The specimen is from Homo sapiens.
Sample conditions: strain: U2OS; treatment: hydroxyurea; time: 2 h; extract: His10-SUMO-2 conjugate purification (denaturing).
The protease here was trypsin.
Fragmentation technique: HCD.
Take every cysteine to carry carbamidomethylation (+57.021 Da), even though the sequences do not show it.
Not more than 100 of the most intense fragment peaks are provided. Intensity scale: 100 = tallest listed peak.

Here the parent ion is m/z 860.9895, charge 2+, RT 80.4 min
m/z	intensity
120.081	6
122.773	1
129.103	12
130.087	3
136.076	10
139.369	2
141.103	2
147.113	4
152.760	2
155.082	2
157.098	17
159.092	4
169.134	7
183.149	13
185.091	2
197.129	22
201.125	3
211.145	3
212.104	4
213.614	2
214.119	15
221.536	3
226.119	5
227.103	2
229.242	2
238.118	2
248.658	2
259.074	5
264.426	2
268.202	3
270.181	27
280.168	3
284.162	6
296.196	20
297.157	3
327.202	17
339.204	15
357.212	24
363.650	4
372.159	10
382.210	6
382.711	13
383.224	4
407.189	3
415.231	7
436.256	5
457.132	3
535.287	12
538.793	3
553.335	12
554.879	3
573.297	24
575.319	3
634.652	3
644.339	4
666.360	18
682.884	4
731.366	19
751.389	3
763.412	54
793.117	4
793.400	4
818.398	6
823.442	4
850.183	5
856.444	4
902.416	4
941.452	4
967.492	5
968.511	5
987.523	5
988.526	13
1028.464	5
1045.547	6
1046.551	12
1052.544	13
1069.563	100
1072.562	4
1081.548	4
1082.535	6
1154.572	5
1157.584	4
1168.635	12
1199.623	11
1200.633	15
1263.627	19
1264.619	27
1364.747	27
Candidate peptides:
1. (carb)-LLSPVVPQISAPQSNK - 0.90
Modifications: carbamylation on the N-terminus
Formula: C76H129N21O24
Precursor error: +7.3 ppm
Intensity explained: 49%
Backbone bonds with an ion: 9 of 15
Organism: Homo sapiens
Precursor neutral mass: 1719.964 Da
Order not fixed by the main ion series: P4-V5, P7-I9, P12-N15
Annotation: 129.103: a1; 130.087: y1-NH3; 147.113: y1; 157.098: b1; 169.134: internal PV-CO; 185.091: internal SP; 197.129: internal PV; 201.125: internal LS; 226.119: internal PQ; 270.181: b2; 284.162: internal SPV; 296.196: internal PVV; 297.157: internal APQ; 339.204: b3-H2O; 357.212: b3; 436.256: b4-H2O; 535.287: y10(2+); 553.335: b5; 573.297: y5; 644.339: y6; 682.884: y13(2+); 731.366: y7; 1052.544: y10-NH3; 1069.563: y10; 1168.635: y11; 1364.747: y13